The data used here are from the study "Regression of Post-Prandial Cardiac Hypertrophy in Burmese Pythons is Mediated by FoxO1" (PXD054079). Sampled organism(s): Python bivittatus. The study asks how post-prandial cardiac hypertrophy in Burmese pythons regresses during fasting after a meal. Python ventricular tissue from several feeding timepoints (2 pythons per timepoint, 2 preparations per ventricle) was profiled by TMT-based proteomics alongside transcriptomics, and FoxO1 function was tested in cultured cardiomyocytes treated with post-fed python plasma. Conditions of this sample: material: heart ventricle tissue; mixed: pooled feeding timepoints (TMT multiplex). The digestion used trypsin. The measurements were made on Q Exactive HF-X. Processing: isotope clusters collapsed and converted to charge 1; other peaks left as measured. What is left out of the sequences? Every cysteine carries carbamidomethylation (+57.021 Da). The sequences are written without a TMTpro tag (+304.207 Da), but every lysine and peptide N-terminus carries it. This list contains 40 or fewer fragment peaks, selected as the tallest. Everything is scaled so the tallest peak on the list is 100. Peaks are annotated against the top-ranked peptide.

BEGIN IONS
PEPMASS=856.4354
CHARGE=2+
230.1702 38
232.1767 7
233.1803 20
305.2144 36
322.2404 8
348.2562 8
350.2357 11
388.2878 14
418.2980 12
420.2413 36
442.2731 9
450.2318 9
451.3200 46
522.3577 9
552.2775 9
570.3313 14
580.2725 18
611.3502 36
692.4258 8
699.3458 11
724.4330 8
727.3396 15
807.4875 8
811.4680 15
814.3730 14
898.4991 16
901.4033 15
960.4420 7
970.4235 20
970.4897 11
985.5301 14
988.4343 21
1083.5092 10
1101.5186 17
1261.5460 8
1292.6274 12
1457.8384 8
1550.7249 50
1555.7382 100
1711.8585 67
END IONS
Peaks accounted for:
451.3200: y(1)+ +K
611.3502: y(2)+ +C
724.4330: y(3)+ +I
811.4680: y(4)+ +S
898.4991: y(5)+ +S
985.5301: y(6)+ +S
1292.6274: y(8)+ +CF
420.2413: b(1)+ +N[Deamidated]
580.2725: b(2)+ +C
727.3396: b(3)+ +F
814.3730: b(4)+ +S
901.4033: b(5)+ +S
988.4343: b(6)+ +S
1101.5186: b(7)+ +I
1261.5460: b(8)+ +C
970.4235: b(6)-H2O+
1083.5092: b(7)-H2O+
552.2775: a(2)+
699.3458: a(3)+
960.4420: a(6)+
1711.8585: precursor+
305.2144: tag ion
Putative peptide: N[Deamidated]CFSSSICK (high)
Cleavages seen: 8 of 8; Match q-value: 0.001; Protein match: Phospholipase A2 inhibitor LNF2-like (LOC103065631, A0A9F2WIF5); Protein's organism: Python bivittatus; Neutral mass: 1710.856 Da; Order taken from the database: none